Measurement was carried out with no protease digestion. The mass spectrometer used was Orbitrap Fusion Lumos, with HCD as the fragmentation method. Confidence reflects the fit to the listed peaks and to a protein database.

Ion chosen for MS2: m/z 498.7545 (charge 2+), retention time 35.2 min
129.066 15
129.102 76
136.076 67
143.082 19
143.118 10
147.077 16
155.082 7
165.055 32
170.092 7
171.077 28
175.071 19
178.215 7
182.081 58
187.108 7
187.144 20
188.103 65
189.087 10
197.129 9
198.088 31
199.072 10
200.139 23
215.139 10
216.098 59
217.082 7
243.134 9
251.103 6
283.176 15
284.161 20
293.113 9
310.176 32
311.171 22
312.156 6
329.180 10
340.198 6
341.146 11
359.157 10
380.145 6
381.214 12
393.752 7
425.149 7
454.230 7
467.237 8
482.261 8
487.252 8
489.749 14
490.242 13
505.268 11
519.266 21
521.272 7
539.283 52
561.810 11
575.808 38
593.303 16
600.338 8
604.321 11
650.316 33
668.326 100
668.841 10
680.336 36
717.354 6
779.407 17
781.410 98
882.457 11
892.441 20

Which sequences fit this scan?
NTIEGTAKY (prob. 99%)

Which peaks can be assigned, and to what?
{"y1": 182.081, "y2": 310.176, "y3": 381.214, "y4": 482.261, "y5": 539.283, "y6": 668.326, "y7": 781.410, "y8": 882.457, "b2": 216.098, "b3": 329.180, "y5-H2O": 521.272, "y6-H2O": 650.316, "b2-H2O": 198.088, "b2-NH3": 199.072, "b3-H2O": 311.171, "b3-NH3": 312.156, "a2": 188.103, "prec-H2O++": 489.749, "prec-NH3++": 490.242, "int TI-CO": 187.144, "int TI-H2O": 197.129, "int AK": 200.139, "int TI": 215.139, "int IE": 243.134, "int EGTA": 359.157, "immonium Y": 136.076}